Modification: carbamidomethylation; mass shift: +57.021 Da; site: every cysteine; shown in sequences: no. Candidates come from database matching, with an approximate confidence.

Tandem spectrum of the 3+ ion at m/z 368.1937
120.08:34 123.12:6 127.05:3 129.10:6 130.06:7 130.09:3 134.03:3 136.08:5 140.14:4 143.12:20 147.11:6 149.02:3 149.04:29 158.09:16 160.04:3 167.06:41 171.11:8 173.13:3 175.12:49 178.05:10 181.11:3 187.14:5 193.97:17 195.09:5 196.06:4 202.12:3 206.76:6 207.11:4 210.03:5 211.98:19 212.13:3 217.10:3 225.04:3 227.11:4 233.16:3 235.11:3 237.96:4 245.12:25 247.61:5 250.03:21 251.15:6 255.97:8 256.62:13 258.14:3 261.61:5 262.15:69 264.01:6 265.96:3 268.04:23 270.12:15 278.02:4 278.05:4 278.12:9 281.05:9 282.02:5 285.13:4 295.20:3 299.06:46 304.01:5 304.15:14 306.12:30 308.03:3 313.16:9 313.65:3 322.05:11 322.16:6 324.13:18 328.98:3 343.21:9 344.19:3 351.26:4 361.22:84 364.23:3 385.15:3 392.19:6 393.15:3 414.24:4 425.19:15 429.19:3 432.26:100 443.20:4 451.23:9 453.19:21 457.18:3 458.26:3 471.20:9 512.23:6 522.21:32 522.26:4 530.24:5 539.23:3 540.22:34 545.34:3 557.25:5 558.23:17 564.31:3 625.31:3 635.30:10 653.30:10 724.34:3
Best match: EGHFSIAVSR
Probability correct: 99%
Mods: none | Molecular formula: C48H75N15O15 | Calculated mass: 1101.5567 Da | Precursor error: +2.3 ppm | Observed mass: 1101.559 Da | Residues whose order the peaks leave open: E1-H3
Assignments:
  175.12 y1
  262.15 y2
  361.22 y3
  181.11 y3^2+
  432.26 y4
  545.34 y5
  324.13 b3
  471.20 b4
  558.23 b5
  158.09 y1-NH3
  245.12 y2-NH3
  343.21 y3-H2O
  344.19 y3-NH3
  414.24 y4-H2O
  306.12 b3-H2O
  453.19 b4-H2O
  540.22 b5-H2O
  653.30 b6-H2O
  724.34 b7-H2O
  443.20 a4
  530.24 a5
  143.12 int AV-CO
  171.11 int AV
  195.09 int GH
  207.11 int FS-CO
  217.10 int FS-H2O
  235.11 int FS
  258.14 int AVS
  285.13 int HF
  429.19 int GHFS
  120.08 immonium F

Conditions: This sample is of Homo sapiens origin. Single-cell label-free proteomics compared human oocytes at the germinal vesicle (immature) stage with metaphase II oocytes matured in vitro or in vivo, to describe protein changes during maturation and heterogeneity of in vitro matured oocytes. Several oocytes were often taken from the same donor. For digestion, trypsin was used. The fragmentation method was HCD, and the measurements were made on Q Exactive HF.